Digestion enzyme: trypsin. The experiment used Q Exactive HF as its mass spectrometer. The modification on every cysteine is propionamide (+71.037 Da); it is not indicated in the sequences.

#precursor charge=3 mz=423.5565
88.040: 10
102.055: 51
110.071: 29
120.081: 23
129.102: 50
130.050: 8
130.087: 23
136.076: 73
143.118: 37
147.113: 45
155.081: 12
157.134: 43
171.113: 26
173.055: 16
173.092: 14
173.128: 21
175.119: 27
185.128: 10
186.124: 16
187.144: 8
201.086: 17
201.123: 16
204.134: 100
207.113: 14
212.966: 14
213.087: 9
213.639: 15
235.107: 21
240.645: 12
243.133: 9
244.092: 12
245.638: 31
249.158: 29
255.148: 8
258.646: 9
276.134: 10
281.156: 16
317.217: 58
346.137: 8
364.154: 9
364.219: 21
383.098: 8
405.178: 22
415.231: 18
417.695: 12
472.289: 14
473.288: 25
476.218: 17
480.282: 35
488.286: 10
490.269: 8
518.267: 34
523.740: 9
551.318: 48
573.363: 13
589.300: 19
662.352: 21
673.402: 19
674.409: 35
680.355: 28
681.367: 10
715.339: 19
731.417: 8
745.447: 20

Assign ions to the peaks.
147.113 -> y1 +K, 204.134 -> y2 +G, 317.217 -> y3 +L, 480.282 -> y4 +Y, 240.645 -> y4++, 551.318 -> y5 +A, 680.355 -> y6 +E, 276.134 -> b2 +M(ox)K, 405.178 -> b3 +E, 518.267 -> b4 +I, 589.300 -> b5 +A, 129.102 -> y1-H2O, 130.087 -> y1-NH3, 186.124 -> y2-H2O, 662.352 -> y6-H2O, 490.269 -> a4, 102.055 -> imm E, 136.076 -> imm Y

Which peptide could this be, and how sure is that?
M(ox)KEIAEAYLGK [near certain]

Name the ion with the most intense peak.
The ion observed at m/z 204.134 is y2. It represents the last 2 residues (GK), charge 1+.

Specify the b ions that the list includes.
b2, b3, b4 and b5.

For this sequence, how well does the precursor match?
Referenced to the computed m/z of 423.5567, the error is -0.4 ppm.

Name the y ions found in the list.
y1, y2, y3, y4, y5 and y6.